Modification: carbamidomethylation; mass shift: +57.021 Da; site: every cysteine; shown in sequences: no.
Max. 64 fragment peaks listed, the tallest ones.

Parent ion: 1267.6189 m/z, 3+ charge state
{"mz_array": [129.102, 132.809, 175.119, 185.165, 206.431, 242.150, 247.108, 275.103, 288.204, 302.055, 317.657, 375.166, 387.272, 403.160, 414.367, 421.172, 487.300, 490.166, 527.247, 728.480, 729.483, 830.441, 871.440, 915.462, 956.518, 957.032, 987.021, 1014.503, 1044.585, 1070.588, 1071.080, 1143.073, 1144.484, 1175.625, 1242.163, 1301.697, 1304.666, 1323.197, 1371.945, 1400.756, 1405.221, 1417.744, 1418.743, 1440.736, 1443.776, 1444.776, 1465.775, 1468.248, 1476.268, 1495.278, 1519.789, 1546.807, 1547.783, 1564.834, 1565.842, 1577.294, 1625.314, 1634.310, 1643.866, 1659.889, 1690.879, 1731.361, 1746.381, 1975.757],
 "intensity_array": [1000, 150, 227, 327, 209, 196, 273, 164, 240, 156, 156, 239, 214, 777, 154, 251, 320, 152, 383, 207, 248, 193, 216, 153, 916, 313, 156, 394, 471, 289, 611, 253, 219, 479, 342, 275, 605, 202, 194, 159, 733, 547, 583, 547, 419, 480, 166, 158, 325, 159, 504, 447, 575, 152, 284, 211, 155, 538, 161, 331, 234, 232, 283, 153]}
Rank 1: EYQLNDSAAYYLNDLDRIAQ(deam)PNYIPTQQDVLR - 65% / EYQLNDSAAYYLNDLDRIAQPN(deam)YIPTQQDVLR - 30%
Organism: Homo sapiens
Interpreted peaks, assuming the first: y8 at 956.518; b3-18 at 403.160; y23^2 at 1405.221; y18^2 at 1071.080; y24^2 at 1440.736; y28^2 at 1634.310; y26^2 at 1519.789; y12 isotope at 1444.776; y12 at 1443.776; y21^2 at 1242.163; y25^2 at 1476.268; y16^2 at 957.032; y30-17^2 at 1746.381; b3 at 421.172; y2 at 288.204; y29^2 at 1690.879; y1 at 175.119; y3 at 387.272; y27^2 at 1577.294; b2-18 at 275.103; y14 at 1643.866; y28-18^2 at 1625.314

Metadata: Species: Homo sapiens. Digestion was done with trypsin. Note that fragmentation was by HCD.